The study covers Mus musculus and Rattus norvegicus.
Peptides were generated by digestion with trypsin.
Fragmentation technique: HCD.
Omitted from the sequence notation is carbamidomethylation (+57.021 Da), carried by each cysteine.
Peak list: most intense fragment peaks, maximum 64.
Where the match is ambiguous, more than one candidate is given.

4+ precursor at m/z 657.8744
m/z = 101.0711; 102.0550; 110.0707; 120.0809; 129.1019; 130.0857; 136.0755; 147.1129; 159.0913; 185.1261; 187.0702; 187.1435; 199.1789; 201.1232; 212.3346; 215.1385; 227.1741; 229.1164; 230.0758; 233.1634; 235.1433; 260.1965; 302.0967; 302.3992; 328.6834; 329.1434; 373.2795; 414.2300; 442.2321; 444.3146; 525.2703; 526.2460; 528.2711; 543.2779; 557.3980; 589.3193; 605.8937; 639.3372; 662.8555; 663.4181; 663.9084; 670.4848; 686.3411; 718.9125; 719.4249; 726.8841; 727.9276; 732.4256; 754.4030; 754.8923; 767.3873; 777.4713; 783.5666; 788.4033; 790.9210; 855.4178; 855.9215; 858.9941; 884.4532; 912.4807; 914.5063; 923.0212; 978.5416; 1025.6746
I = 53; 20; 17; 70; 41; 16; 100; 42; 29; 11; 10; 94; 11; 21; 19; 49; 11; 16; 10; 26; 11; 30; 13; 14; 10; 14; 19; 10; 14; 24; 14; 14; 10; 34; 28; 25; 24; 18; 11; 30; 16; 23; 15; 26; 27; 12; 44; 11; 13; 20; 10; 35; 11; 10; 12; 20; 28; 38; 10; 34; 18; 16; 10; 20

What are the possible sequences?
TLVDNIQQYVEDGKNQLLLALLK
Reliability: highly likely, 90%

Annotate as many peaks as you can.
- y1, 147.11
- y2, 260.20
- y3, 373.28
- y3^2, 187.14
- y4, 444.31
- y5, 557.40
- y6, 670.48
- y7, 783.57
- y9, 1025.67
- y11^2, 605.89
- y12^2, 663.42
- y13^2, 727.93
- y14^2, 777.47
- y15^2, 858.99
- y16^2, 923.02
- b2, 215.14
- b5, 543.28
- b8, 912.48
- y1-H2O, 129.10
- y1-NH3, 130.09
- y13-H2O^2, 718.91
- y13-NH3^2, 719.42
- y16-NH3^2, 914.51
- y17-NH3^2, 978.54
- b5-H2O, 525.27
- b5-NH3, 526.25
- b6-NH3, 639.34
- b7-NH3, 767.39
- int LA, 185.13
- int LL-CO, 199.18
- int VE-CO, 201.12
- int LL, 227.17
- int VE, 229.12
- int DN, 230.08
- int EDG, 302.10
- int VDN, 329.14
- int LVDN, 442.23
- Q immonium, 101.07
- E immonium, 102.06
- Y immonium, 136.08
- y12^2+i, 663.91

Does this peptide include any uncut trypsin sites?
The count is 1, after K14.

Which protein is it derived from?
Phosphatidylinositol 3,4,5-trisphosphate-dependent Rac exchanger 1 protein (Prex1, Q69ZK0, Mus musculus), residues 1282 to 1304.

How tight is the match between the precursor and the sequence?
Error in ppm: +5.7 (calculated m/z 657.8706).

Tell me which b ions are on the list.
b2, b5 and b8.